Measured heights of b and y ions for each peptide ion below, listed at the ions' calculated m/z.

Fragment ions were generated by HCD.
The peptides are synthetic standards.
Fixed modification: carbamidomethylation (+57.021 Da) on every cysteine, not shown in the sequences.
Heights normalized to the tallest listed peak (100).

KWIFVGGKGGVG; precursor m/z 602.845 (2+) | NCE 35
  175.108, 7.3 y2
  289.151, 2.4 y4
  315.182, 34.2 b2
  417.246, 36.6 y5
  428.266, 61.0 b3
  474.267, 31.7 y6
  515.795, 2.4 b10(2+)
  531.289, 100.0 y7
  575.334, 12.2 b4
  630.357, 46.3 y8
  674.402, 22.0 b5
  777.425, 53.7 y9
  788.445, 7.3 b7
  890.509, 34.2 y10
  973.562, 2.4 b9
  1076.589, 12.2 y11

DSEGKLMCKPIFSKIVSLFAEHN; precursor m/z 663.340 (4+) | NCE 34
  133.061, 56.9 y1
  203.066, 37.5 b2
  270.120, 100.0 y2
  309.138, 4.2 y5(2+)
  332.109, 4.2 b3
  365.680, 4.2 y6(2+)
  389.130, 9.7 b4
  399.162, 23.6 y3
  470.199, 54.2 y4
  517.225, 13.9 b5
  534.628, 22.2 y14(3+)
  573.768, 5.6 b10(2+)
  577.326, 13.9 y15(3+)
  578.969, 15.3 b15(3+)
  579.319, 11.1 y10(2+)
  611.992, 11.1 b16(3+)
  617.268, 87.5 y5
  622.835, 6.9 y11(2+)
  630.309, 40.3 b6
  696.370, 25.0 y12(2+)
  703.844, 5.6 b12(2+)
  730.352, 33.3 y6
  747.360, 9.7 b13(2+)
  752.912, 11.1 y13(2+)
  761.350, 23.6 b7
  773.750, 11.1 y20(3+)
  794.413, 5.6 b21(3+)
  801.438, 45.8 y14(2+)
  811.407, 41.7 b14(2+)
  817.384, 86.1 y7
  865.485, 13.9 y15(2+)
  867.950, 18.1 b15(2+)
  916.452, 48.6 y8
  921.380, 18.1 b8
  1029.536, 13.9 y9
  1049.475, 13.9 b9
  1244.663, 4.2 y11

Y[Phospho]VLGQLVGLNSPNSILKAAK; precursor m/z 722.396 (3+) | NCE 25
  289.187, 1.0 y3
  343.105, 39.0 b2
  456.189, 14.0 b3
  471.293, 2.0 y9(2+)
  513.211, 3.0 b4
  514.809, 3.0 y10(2+)
  530.366, 1.0 y5
  571.830, 5.0 y11(2+)
  628.372, 2.0 y12(2+)
  641.269, 5.0 b5
  656.883, 28.0 y13(2+)
  706.417, 21.0 y14(2+)
  754.354, 5.0 b6
  762.959, 27.0 y15(2+)
  826.988, 14.0 y16(2+)
  853.422, 5.0 b7
  855.499, 100.0 y17(2+)
  912.041, 80.0 y18(2+)
  941.578, 2.0 y9
  961.575, 2.0 y19(2+)
  1028.610, 1.0 y10
  1142.653, 2.0 y11
  1312.758, 2.0 y13

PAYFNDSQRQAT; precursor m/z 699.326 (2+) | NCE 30
  120.066, 5.0 y1
  169.097, 100.0 b2
  191.103, 2.0 y2
  319.161, 3.0 y3
  332.160, 58.0 b3
  475.262, 12.0 y4
  479.229, 11.0 b4
  533.749, 2.0 y9(2+)
  540.249, 6.0 b9(2+)
  593.272, 5.0 b5
  603.321, 8.0 y5
  604.278, 22.0 b10(2+)
  615.281, 5.0 y10(2+)
  639.797, 24.0 b11(2+)
  690.353, 43.0 y6
  708.299, 10.0 b6
  805.380, 26.0 y7
  919.423, 65.0 y8
  1066.491, 66.0 y9
  1079.490, 4.0 b9
  1229.555, 61.0 y10
  1300.592, 31.0 y11

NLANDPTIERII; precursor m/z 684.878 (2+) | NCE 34
  228.134, 67.0 b2
  299.171, 29.0 b3
  413.214, 2.0 b4
  421.261, 4.0 y7(2+)
  528.241, 5.0 b5
  744.461, 3.0 y6
  841.514, 100.0 y7
  956.541, 11.0 y8
  1070.584, 25.0 y9
  1141.621, 31.0 y10

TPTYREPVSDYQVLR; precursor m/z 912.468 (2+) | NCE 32
  175.119, 34.0 y1
  199.108, 5.0 b2
  288.203, 5.0 y2
  300.155, 3.0 b3
  387.271, 2.0 y3
  463.219, 2.0 b4
  515.330, 3.0 y4
  573.775, 6.0 b10(2+)
  619.320, 11.0 b5
  655.307, 2.0 b11(2+)
  678.393, 100.0 y5
  681.362, 3.0 y11(2+)
  719.336, 17.0 b12(2+)
  748.362, 14.0 b6
  762.894, 6.0 y12(2+)
  768.870, 4.0 b13(2+)
  793.420, 3.0 y6
  813.418, 7.0 y13(2+)
  861.944, 13.0 y14(2+)
  880.452, 7.0 y7
  944.484, 4.0 b8
  979.521, 2.0 y8
  1031.516, 3.0 b9
  1076.573, 42.0 y9
  1146.543, 57.0 b10
  1205.616, 19.0 y10
  1309.606, 6.0 b11
  1437.664, 5.0 b12
  1536.733, 4.0 b13
  1649.817, 8.0 b14

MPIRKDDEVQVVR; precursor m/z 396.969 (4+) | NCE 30
  175.119, 50.0 y1
  187.132, 2.0 y3(2+)
  229.101, 2.0 b2
  251.161, 1.0 y4(2+)
  274.187, 58.0 y2
  342.185, 3.0 b3
  363.196, 22.0 y9(3+)
  373.256, 100.0 y3
  415.230, 2.0 y10(3+)
  428.721, 13.0 b7(2+)
  493.242, 18.0 b8(2+)
  498.286, 2.0 b4
  501.314, 44.0 y4
  542.776, 13.0 b9(2+)
  600.383, 3.0 y5
  606.806, 2.0 b10(2+)
  622.341, 2.0 y10(2+)
  678.883, 2.0 y11(2+)
  856.435, 7.0 b7
  985.477, 3.0 b8

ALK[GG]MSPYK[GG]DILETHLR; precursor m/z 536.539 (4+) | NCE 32
  175.119, 23.0 y1
  185.128, 18.0 b2
  213.135, 10.0 y3(2+)
  263.658, 20.0 y4(2+)
  288.203, 21.0 y2
  328.180, 7.0 y5(2+)
  384.722, 22.0 y6(2+)
  413.567, 5.0 y9(3+)
  425.262, 32.0 y3
  427.266, 35.0 b3
  441.264, 13.0 y7(2+)
  498.777, 24.0 y8(2+)
  500.272, 51.0 y11(3+)
  526.310, 73.0 y4
  529.283, 9.0 y12(3+)
  558.307, 9.0 b4
  574.300, 8.0 b8(2+)
  619.846, 35.0 y9(2+)
  645.339, 27.0 b5
  653.675, 12.0 y14(3+)
  655.352, 100.0 y5
  691.370, 10.0 y15(3+)
  701.378, 20.0 y10(2+)
  749.904, 54.0 y11(2+)
  768.436, 99.0 y6
  793.420, 32.0 y12(2+)
  858.941, 10.0 y13(2+)
  881.520, 22.0 y7
  905.455, 7.0 b7
  996.547, 38.0 y8

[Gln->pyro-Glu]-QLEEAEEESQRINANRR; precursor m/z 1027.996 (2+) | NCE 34
  175.119, 100.0 y1
  225.123, 2.0 b2
  331.220, 5.0 y2
  354.166, 6.0 b3
  483.209, 8.0 b4
  514.297, 1.0 y8(2+)
  516.300, 3.0 y4
  554.246, 6.0 b5
  557.813, 13.0 y9(2+)
  622.334, 9.0 y10(2+)
  683.288, 2.0 b6
  686.856, 11.0 y11(2+)
  786.896, 9.0 y13(2+)
  812.331, 1.0 b7
  851.417, 5.0 y14(2+)
  940.940, 21.0 b16(2+)
  1312.565, 3.0 b11
  1425.649, 1.0 b12
  1539.692, 4.0 b13
  1724.772, 5.0 b15
  1880.873, 10.0 b16

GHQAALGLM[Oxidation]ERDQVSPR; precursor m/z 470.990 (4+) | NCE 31
  175.119, 6.0 y1
  180.106, 1.0 y3(2+)
  195.088, 14.0 b2
  233.114, 2.0 b5(2+)
  272.172, 9.0 y2
  323.146, 19.0 b3
  359.204, 21.0 y3
  378.517, 1.0 y9(3+)
  394.183, 30.0 b4
  416.212, 3.0 y10(3+)
  429.233, 11.0 y7(2+)
  458.272, 8.0 y4
  465.220, 63.0 b5
  493.754, 37.0 y8(2+)
  567.272, 100.0 y9(2+)
  578.305, 11.0 b6
  586.331, 12.0 y5
  623.814, 20.0 y10(2+)
  635.326, 41.0 b7
  652.325, 85.0 y11(2+)
  701.358, 6.0 y6
  708.867, 12.0 y12(2+)
  712.341, 2.0 b13(2+)
  748.410, 6.0 b8

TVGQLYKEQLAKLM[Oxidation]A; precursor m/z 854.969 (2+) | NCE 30
  201.123, 82.0 b2
  237.090, 59.0 y2
  258.145, 27.0 b3
  350.174, 78.0 y3
  478.269, 67.0 y4
  499.287, 40.0 b5
  549.307, 50.0 y5
  662.351, 34.0 b6
  736.927, 100.0 b13(2+)
  754.911, 48.0 y13(2+)
  810.445, 54.0 b14(2+)
  919.488, 51.0 b8
  1047.547, 86.0 b9
  1160.631, 43.0 b10
  1210.650, 76.0 y10
  1231.668, 87.0 b11